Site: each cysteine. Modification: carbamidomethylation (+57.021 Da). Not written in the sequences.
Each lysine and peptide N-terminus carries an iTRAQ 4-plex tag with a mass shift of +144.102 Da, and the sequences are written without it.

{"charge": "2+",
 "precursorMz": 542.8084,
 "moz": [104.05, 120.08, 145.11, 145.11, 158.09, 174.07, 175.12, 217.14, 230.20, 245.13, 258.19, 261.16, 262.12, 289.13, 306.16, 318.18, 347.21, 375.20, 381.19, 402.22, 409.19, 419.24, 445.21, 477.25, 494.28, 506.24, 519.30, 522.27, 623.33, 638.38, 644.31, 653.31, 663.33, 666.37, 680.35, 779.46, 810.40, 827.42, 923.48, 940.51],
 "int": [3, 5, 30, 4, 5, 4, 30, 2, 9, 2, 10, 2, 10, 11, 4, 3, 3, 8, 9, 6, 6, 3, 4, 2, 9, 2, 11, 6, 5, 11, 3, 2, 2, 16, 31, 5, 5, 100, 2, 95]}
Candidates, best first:
#1 IFGGFLMR 99%
Calculated mass: 1083.6021 Da
Mass error: +0.1 ppm
Bonds covered: 7 of 7
Neutral mass: 1083.602 Da
Order taken from the database: none
Peak labels: 175.12 y1 | 306.16 y2 | 419.24 y3 | 623.33 y5 | 680.35 y6 | 827.42 y7 | 258.19 b1 | 519.30 b4 | 666.37 b5 | 779.46 b6 | 158.09 y1-NH3 | 289.13 y2-NH3 | 402.22 y3-NH3 | 663.33 y6-NH3 | 810.40 y7-NH3 | 230.20 a1 | 638.38 a5 | 217.14 internal LM-CO | 245.13 internal LM | 261.16 internal FL | 262.12 internal FGG | 318.18 internal GFL | 375.20 internal GGFL | 409.19 internal FGGF | 104.05 imm. M | 120.08 imm. F | 145.11 cleaved tag

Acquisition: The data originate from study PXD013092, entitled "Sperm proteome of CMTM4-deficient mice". Sample origin: Mus musculus. Sample details: material: sperm; itraq mix: Cmtm4 knockout and wild type. The peptides result from digestion with trypsin. Measurements were performed with Q Exactive as the instrument.